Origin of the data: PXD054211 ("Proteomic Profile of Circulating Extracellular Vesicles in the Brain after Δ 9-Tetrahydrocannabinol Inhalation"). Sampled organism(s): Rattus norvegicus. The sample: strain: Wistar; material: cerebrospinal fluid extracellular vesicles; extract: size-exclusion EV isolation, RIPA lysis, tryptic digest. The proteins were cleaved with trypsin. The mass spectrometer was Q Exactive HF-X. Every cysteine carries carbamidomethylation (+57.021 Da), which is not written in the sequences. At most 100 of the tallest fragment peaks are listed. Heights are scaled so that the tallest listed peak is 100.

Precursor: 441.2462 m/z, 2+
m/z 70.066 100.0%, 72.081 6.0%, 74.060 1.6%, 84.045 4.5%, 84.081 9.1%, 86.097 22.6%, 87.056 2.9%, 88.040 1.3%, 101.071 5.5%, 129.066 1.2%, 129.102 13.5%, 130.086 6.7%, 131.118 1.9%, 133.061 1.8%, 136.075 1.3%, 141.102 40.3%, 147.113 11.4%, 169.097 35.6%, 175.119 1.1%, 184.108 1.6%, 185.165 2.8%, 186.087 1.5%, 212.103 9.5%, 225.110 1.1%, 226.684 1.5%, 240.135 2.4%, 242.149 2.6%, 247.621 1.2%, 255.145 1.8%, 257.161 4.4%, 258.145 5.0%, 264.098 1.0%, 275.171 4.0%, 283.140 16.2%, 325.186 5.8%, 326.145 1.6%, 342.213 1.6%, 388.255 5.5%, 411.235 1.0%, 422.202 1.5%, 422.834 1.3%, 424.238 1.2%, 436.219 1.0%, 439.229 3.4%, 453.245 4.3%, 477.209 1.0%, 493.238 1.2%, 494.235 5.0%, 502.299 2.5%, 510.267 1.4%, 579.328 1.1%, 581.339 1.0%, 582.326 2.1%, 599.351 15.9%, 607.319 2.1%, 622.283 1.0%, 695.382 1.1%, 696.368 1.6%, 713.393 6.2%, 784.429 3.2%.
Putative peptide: PANPNLQK [99%]
Mods: none
Theoretical neutral mass: 880.4767 Da
Error: +1.3 ppm
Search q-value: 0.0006
Protein match: Carbonic anhydrase 1 (Ca1, B0BNN3)
Residues: 153-160
Precursor neutral mass: 880.478 Da
Cleavage: one end was not made by the enzyme
Peak assignments: [(147.11, "y(1)"), (275.17, "y(2)"), (388.26, "y(3)"), (502.30, "y(4)"), (599.35, "y(5)"), (713.39, "y(6)"), (784.43, "y(7)"), (169.10, "b(2)"), (283.14, "b(3)"), (494.24, "b(5)"), (607.32, "b(6)"), (129.10, "y(1)-18"), (130.09, "y(1)-17"), (257.16, "y(2)-18"), (258.15, "y(2)-17"), (582.33, "y(5)-17"), (696.37, "y(6)-17"), (477.21, "b(5)-17"), (141.10, "a(2)"), (255.15, "a(3)"), (579.33, "a(6)"), (184.11, "internal NP-28"), (186.09, "internal AN"), (212.10, "internal NP"), (242.15, "internal LQ"), (325.19, "internal PNL"), (326.15, "internal NPN"), (439.23, "internal NPNL"), (453.25, "internal PNLQ"), (70.07, "immonium P"), (84.05, "immonium Q-17"), (84.08, "immonium K-17"), (86.10, "immonium L/I"), (87.06, "immonium N"), (101.07, "immonium Q")]